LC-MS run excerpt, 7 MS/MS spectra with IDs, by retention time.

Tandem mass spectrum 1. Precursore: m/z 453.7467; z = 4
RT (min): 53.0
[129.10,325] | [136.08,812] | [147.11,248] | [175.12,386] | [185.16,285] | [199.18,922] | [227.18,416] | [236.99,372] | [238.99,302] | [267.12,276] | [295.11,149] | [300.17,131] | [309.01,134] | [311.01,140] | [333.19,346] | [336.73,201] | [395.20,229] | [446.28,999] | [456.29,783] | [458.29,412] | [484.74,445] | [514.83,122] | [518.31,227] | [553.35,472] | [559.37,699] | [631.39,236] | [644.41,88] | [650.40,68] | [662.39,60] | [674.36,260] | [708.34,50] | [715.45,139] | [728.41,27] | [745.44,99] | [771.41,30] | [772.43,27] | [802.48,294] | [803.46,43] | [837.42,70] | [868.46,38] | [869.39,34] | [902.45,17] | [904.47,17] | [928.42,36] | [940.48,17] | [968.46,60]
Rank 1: MYSYPARVPPPPPIAR [very likely, 90%]
Theoretical neutral mass: 1810.9552 Da | Precursor error: +1.3 ppm | Protein: Heterogeneous nuclear ribonucleoproteins C1/C2 (Hnrnpc, Q9Z204) | Species: Mus musculus
Ion assignments:
m/z 175.12: y1
m/z 456.29: y4
m/z 553.35: y5
m/z 650.40: y6
m/z 295.11: b2
m/z 869.39: b7
m/z 968.46: b8
m/z 484.74: b8^2
m/z 267.12: a2
m/z 136.08: imm. Y

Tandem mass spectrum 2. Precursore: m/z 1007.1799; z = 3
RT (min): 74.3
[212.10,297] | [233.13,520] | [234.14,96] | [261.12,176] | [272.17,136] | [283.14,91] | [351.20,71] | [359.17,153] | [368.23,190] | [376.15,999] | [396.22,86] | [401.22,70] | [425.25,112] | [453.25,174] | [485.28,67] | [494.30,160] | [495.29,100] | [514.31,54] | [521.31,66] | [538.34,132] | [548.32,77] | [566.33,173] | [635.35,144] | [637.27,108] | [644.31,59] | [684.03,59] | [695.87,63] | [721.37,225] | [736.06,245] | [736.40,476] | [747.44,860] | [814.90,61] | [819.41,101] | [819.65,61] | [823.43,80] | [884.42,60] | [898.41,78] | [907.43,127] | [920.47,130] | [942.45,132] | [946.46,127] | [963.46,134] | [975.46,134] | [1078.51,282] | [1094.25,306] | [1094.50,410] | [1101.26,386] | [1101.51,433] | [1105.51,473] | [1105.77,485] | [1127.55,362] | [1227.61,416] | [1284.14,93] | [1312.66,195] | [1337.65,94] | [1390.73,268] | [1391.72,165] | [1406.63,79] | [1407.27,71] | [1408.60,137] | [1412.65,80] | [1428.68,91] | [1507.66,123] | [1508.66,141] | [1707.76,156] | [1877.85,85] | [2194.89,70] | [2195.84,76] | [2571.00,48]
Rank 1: AGGPLGLSIVGGSDHSSHPFGVQDPGVFISK [very likely, 90%]
Theoretical neutral mass: 3018.5199 Da | Precursor error: -0.7 ppm | Protein: Protein scribble homolog (Scrib, Q80U72) | Species: Mus musculus
Ion assignments:
m/z 234.14: y2
m/z 494.30: y4
m/z 747.44: y7
m/z 1390.73: y13
m/z 695.87: y13^2
m/z 1127.55: y22^2
m/z 1227.61: y24^2
m/z 1284.14: y25^2
m/z 1312.66: y26^2
m/z 283.14: b4
m/z 396.22: b5
m/z 453.25: b6
m/z 566.33: b7
m/z 548.32: b7-H2O
m/z 635.35: b8-H2O
m/z 368.23: a5
m/z 425.25: a6
m/z 538.34: a7
m/z 212.10: GGP internal
m/z 401.22: PFGV internal
m/z 644.31: PFGVQD internal

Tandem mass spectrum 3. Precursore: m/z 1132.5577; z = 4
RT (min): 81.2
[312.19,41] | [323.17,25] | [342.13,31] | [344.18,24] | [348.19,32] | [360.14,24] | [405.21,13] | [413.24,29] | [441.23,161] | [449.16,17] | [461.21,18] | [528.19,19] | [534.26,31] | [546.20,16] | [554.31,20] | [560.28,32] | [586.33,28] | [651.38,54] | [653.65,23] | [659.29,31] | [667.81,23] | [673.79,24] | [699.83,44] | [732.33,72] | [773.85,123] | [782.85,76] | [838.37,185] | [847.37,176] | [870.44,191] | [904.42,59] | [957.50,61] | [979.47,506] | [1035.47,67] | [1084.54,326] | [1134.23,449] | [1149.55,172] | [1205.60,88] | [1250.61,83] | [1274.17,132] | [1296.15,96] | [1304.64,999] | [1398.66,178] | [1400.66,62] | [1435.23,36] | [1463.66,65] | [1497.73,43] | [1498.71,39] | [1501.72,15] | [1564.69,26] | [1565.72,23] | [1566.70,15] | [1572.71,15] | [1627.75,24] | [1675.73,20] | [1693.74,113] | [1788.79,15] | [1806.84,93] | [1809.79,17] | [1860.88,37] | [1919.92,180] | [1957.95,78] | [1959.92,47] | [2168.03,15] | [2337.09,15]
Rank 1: SLFGEDEKELGEETEIIPTLEPLPPHEVPGHQSVFMNEPR [very likely, 90%]
Theoretical neutral mass: 4526.1952 Da | Precursor error: +1.4 ppm | Protein: Cleavage and polyadenylation specificity factor subunit 2 (Cpsf2, O35218) | Species: Mus musculus
Ion assignments:
m/z 979.47: y8
m/z 1398.66: y12
m/z 699.83: y12^2
m/z 1497.73: y13
m/z 1860.88: y16
m/z 1957.95: y17
m/z 1084.54: y19^2
m/z 1205.60: y21^2
m/z 1304.64: y23^2
m/z 1250.61: y33^3
m/z 348.19: b3
m/z 405.21: b4
m/z 534.26: b5
m/z 1035.47: b9
m/z 667.81: b12^2
m/z 1463.66: b13
m/z 732.33: b13^2
m/z 1564.69: b14
m/z 782.85: b14^2
m/z 1693.74: b15
m/z 847.37: b15^2
m/z 1806.84: b16
m/z 1919.92: b17
m/z 1296.15: y23-NH3^2
m/z 659.29: b12-NH3^2
m/z 773.85: b14-H2O^2
m/z 1675.73: b15-H2O
m/z 838.37: b15-H2O^2
m/z 1788.79: b16-H2O
m/z 2168.03: b39-H2O^2
m/z 312.19: IPT internal
m/z 342.13: EET-H2O internal
m/z 344.18: TEI internal
m/z 360.14: EET internal
m/z 441.23: PTLE internal
m/z 449.16: FGED internal
m/z 560.28: PPHEV internal

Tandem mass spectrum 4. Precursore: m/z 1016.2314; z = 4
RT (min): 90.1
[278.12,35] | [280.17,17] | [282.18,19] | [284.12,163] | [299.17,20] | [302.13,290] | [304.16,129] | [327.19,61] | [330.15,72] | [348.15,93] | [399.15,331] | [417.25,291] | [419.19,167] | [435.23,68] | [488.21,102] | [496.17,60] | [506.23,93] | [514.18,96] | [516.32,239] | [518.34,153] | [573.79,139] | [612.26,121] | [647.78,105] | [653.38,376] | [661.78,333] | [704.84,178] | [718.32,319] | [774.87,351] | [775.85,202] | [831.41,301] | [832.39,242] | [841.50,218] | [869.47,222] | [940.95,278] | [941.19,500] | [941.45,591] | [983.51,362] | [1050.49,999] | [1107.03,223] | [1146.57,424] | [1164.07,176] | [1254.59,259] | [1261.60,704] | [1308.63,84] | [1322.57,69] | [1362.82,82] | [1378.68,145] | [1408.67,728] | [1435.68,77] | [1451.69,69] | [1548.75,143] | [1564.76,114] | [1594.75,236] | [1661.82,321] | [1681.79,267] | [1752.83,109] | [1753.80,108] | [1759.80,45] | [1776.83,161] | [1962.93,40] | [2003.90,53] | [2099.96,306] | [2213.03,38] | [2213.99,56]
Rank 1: SVDPGEDNVTEQTNHIIIPSYASWFDYNCIHVIER [very likely, 90%]
Theoretical neutral mass: 4060.8901 Da | Precursor error: +1.6 ppm | Protein: SWI/SNF complex subunit SMARCC1 (Smarcc1, P97496) | Species: Mus musculus
Ion assignments:
m/z 304.16: y2
m/z 417.25: y3
m/z 516.32: y4
m/z 653.38: y5
m/z 327.19: y5^2
m/z 869.47: y7
m/z 435.23: y7^2
m/z 983.51: y8
m/z 1146.57: y9
m/z 573.79: y9^2
m/z 1261.60: y10
m/z 1408.67: y11
m/z 704.84: y11^2
m/z 1594.75: y12
m/z 1681.79: y13
m/z 1752.83: y14
m/z 2099.96: y17
m/z 1050.49: y17^2
m/z 2213.03: y18
m/z 1107.03: y18^2
m/z 940.95: y32^4
m/z 302.13: b3
m/z 1962.93: b18
m/z 832.39: y13-H2O^2
m/z 284.12: b3-H2O
m/z 278.12: YN internal
m/z 330.15: PSY-H2O internal
m/z 348.15: PSY internal
m/z 399.15: DPGE internal
m/z 419.19: PSYA internal
m/z 506.23: PSYAS internal
m/z 612.26: PGEDNV internal
m/z 941.19: y32^4 13C
m/z 941.45: y32^4 13C2

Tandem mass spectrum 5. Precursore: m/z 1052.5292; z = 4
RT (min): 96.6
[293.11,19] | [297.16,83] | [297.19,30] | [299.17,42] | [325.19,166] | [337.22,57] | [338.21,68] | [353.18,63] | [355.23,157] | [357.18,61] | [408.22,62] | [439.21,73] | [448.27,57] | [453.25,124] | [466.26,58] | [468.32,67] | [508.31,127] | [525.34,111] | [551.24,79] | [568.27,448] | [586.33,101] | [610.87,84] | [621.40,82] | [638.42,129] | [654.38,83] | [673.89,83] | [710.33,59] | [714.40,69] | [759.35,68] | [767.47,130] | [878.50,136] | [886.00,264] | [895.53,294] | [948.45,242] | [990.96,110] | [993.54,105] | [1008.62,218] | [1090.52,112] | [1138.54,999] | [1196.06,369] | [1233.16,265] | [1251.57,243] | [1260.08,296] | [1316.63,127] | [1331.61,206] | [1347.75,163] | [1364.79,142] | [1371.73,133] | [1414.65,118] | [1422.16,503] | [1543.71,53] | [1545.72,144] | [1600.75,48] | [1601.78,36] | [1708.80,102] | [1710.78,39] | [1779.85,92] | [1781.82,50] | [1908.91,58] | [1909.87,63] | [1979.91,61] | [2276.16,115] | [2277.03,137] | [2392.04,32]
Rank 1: QILLGIQELLNEPNIQDPAQAEAYTIYCQNRVEYEK [near certain, 99%]
Theoretical neutral mass: 4206.0943 Da | Precursor error: -1.6 ppm | Protein: SUMO-conjugating enzyme UBC9 (Ube2i, P63280) | Species: Mus musculus
Ion assignments:
m/z 439.21: y3
m/z 568.27: y4
m/z 1331.61: y10
m/z 1545.72: y12
m/z 1708.80: y13
m/z 1779.85: y14
m/z 1908.91: y15
m/z 1979.91: y16
m/z 1138.54: y19^2
m/z 759.35: y19^3
m/z 1196.06: y20^2
m/z 1260.08: y21^2
m/z 1316.63: y22^2
m/z 1422.16: y24^2
m/z 948.45: y24^3
m/z 1543.71: y26^2
m/z 355.23: b3
m/z 468.32: b4
m/z 525.34: b5
m/z 638.42: b6
m/z 895.53: b8
m/z 1008.62: b9
m/z 1364.79: b12
m/z 551.24: y4-NH3
m/z 1251.57: y21-NH3^2
m/z 337.22: b3-H2O
m/z 338.21: b3-NH3
m/z 508.31: b5-NH3
m/z 621.40: b6-NH3
m/z 878.50: b8-NH3
m/z 1347.75: b12-NH3
m/z 293.11: EY internal
m/z 297.16: PAQ internal
m/z 299.17: GIQ internal
m/z 325.19: PNI internal
m/z 357.18: LNE internal
m/z 453.25: PNIQ internal

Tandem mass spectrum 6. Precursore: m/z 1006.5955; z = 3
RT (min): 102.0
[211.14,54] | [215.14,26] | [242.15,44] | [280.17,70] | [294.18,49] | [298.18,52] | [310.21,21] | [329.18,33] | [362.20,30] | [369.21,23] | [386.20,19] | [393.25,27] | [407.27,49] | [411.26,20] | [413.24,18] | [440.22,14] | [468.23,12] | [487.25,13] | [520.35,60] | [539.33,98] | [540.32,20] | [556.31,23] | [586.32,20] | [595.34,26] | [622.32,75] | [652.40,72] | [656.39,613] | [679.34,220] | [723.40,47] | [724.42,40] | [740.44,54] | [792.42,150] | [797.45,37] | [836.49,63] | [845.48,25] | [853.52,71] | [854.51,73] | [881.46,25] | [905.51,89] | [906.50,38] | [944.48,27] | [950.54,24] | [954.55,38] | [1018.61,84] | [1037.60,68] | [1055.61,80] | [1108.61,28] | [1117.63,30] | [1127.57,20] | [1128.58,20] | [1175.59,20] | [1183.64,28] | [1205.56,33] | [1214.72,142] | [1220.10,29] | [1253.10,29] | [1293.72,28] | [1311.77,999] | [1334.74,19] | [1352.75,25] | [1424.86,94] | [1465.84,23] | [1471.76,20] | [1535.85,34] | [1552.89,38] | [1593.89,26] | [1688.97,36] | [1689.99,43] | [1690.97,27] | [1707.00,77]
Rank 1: QKEAVLAITTPLSIQLPPVLIIGPYGTGK [near certain, 99%]
Theoretical neutral mass: 3016.7576 Da | Precursor error: +2.3 ppm | Protein: Probable helicase with zinc finger domain (Helz, Q6DFV5) | Species: Mus musculus
Ion assignments:
m/z 362.20: y4
m/z 622.32: y6
m/z 679.34: y7
m/z 792.42: y8
m/z 905.51: y9
m/z 1018.61: y10
m/z 1214.72: y12
m/z 1311.77: y13
m/z 656.39: y13^2
m/z 1424.86: y14
m/z 1552.89: y15
m/z 386.20: b3
m/z 556.31: b5
m/z 740.44: b7
m/z 853.52: b8
m/z 954.55: b9
m/z 1055.61: b10
m/z 1707.00: b16
m/z 440.22: b4-NH3
m/z 723.40: b7-NH3
m/z 836.49: b8-NH3
m/z 1037.60: b10-H2O
m/z 1689.99: b16-NH3
m/z 845.48: b16-NH3^2
m/z 211.14: PL internal
m/z 215.14: IT internal
m/z 242.15: IQ internal
m/z 280.17: PLS-H2O internal
m/z 294.18: PPV internal
m/z 298.18: PLS internal
m/z 310.21: PVL internal
m/z 329.18: KEA internal
m/z 407.27: LPPV internal
m/z 411.26: PLSI internal
m/z 520.35: PPVLI internal
m/z 652.40: PLSIQL internal

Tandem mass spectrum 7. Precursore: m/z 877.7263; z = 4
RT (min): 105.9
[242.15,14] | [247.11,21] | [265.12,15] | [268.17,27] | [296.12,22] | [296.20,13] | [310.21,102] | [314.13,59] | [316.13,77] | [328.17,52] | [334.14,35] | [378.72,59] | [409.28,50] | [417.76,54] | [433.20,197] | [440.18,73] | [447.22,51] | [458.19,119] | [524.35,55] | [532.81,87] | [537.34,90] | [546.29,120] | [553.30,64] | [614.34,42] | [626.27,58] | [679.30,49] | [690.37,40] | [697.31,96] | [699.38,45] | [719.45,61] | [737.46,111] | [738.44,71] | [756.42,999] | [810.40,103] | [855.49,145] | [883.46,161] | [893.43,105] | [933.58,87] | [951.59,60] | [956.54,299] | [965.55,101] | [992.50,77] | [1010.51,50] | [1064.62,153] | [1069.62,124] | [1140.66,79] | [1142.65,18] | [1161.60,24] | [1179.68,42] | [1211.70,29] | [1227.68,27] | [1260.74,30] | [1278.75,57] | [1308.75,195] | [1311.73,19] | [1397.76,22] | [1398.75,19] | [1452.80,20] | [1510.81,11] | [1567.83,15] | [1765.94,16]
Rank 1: TIPLVVQSLPMVYTSLPTDGSPAAITVPLIGGDGK [very likely, 90%]
Theoretical neutral mass: 3506.8946 Da | Precursor error: -5.3 ppm | Protein: Krueppel-like factor 8 (Klf8, Q8BLM0) | Species: Mus musculus
Ion assignments:
m/z 433.20: y5
m/z 546.29: y6
m/z 756.42: y8
m/z 378.72: y8^2
m/z 855.49: y9
m/z 956.54: y10
m/z 1069.62: y11
m/z 1140.66: y12
m/z 1211.70: y13
m/z 1308.75: y14
m/z 1452.80: y16
m/z 1567.83: y17
m/z 1765.94: y19
m/z 524.35: b5
m/z 951.59: b9
m/z 1179.68: b11
m/z 1278.75: b12
m/z 933.58: b9-H2O
m/z 1260.74: b12-H2O
m/z 247.11: YT-H2O internal
m/z 265.12: YT internal
m/z 296.12: PTD-H2O internal
m/z 310.21: PLV internal
m/z 314.13: PTD internal
m/z 328.17: PMV internal
m/z 409.28: PLVV internal
m/z 458.19: PTDGS internal
m/z 537.34: PLVVQ internal
m/z 553.30: PLIGGD internal

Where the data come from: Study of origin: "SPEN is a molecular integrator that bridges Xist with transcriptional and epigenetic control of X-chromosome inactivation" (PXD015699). Species: Mus musculus. The peptides result from digestion with trypsin. The mass spectrometer used was Q Exactive HF-X, with HCD as the fragmentation method.